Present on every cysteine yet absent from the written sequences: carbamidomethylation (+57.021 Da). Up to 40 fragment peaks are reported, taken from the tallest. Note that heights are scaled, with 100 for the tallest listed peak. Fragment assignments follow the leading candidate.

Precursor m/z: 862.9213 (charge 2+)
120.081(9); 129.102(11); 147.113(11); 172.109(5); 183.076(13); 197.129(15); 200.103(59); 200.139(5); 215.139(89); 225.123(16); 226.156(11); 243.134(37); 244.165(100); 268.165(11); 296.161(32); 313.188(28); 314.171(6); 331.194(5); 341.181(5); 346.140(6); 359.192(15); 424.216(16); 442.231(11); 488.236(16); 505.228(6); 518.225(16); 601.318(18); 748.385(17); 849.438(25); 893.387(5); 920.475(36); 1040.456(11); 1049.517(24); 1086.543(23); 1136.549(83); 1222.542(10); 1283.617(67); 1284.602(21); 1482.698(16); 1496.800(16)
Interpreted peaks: 147.113 = y1, 244.165 = y2, 359.192 = y3, 488.236 = y4, 601.318 = y5, 748.385 = y6, 849.438 = y7, 920.475 = y8, 1049.517 = y9, 1136.549 = y10, 1283.617 = y11, 243.134 = b2, 314.171 = b3, 442.231 = b4, 129.102 = y1-H2O, 226.156 = y2-H2O, 341.181 = y3-H2O, 225.123 = b2-H2O, 296.161 = b3-H2O, 424.216 = b4-H2O, 215.139 = a2, 172.109 = int(AQ-CO), 200.103 = int(AQ), 313.188 = int(IAQ), 505.228 = int(FLED), 120.081 = imm. F
Proposed peptide: EIAQFSEATFLEDPK
Estimated confidence: 0.99
Modified residues: none
Elemental formula: C78H117N17O27
Theoretical neutral mass: 1723.8305 Da
Matched intensity: 81%
Bonds covered: 13 of 14
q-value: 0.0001
Measured neutral mass: 1723.828 Da
Order not fixed by the main ion series: E1-I2

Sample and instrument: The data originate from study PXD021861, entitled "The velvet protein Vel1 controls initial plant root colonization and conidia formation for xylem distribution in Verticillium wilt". Sample origin: Verticillium dahliae JR2. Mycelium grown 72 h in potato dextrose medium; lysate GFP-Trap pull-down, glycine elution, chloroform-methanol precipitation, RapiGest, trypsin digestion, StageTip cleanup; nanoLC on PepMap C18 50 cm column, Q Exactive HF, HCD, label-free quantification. Conditions of this sample: strain: JR2; material: mycelium; medium: potato dextrose medium; time: 72 h growth; extract: GFP-Trap affinity pull-down. The protein sample was treated with trypsin for digestion. Instrument | Q Exactive HF. Fragments with a clear isotope pattern were recalculated as singly charged ions.